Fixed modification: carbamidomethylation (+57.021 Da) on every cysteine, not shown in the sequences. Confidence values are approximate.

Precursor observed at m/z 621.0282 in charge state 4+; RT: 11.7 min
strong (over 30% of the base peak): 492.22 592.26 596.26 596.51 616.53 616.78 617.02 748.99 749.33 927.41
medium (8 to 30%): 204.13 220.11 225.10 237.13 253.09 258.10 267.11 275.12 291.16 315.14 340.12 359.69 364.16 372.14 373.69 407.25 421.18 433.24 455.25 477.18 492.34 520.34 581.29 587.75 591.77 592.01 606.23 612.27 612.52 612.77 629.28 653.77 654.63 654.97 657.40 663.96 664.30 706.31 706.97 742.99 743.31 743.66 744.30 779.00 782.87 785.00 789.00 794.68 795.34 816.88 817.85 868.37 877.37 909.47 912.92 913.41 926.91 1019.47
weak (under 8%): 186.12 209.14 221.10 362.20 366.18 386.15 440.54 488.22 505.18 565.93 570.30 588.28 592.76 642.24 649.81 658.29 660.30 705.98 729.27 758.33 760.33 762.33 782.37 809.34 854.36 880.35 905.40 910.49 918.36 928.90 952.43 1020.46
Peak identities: y2+ at 204.13; y3+ at 364.16; y4+ at 421.18; y5+ at 492.22; y6+ at 629.28; y6++ at 315.14; y7+ at 758.33; y8+ at 918.36; y11++ at 653.77; y12+++ at 488.22; y14++ at 817.85; y15++ at 868.37; y18+++ at 705.98; y19+++ at 748.99; y20+++ at 794.68; y20++++ at 596.26; b2+ at 237.13; b3+ at 366.18; b6++ at 373.69; b9+ at 1019.47; b10++ at 588.28; b13++ at 782.37; b15++ at 926.91; b16+++ at 663.96; b20+++ at 779.00; y2-H2O+ at 186.12; y14-NH3++ at 809.34; a2+ at 209.14; parent-H2O++++ at 616.53; parent-NH3++++ at 616.78; y20++++ isotope at 596.51; parent-NH3++++ isotope at 617.02; b16+++ isotope at 664.30; y19+++ isotope at 749.33; b15++ isotope at 927.41
Top candidate: VHERSHTGDRPYQCEHAGCGK (very strong, 99%)
Mods: only the fixed ones; Formula: C100H153N37O34S2; Theoretical neutral mass: 2480.0822 Da; Bond coverage: 15 of 20; Protein: Zinc finger protein 143 (ZNF143, P52747); Location: 256-276; Neutral mass: 2480.084 Da; Residues whose order the peaks leave open: R4-H6, G8-D9, P11-Q13

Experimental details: Biological source: Homo sapiens. The sample: strain: U2OS; treatment: hydroxyurea; time: 2 h; extract: His10-SUMO-2 conjugate purification (denaturing). Proteins were digested with trypsin. The technique used to fragment the peptides was HCD.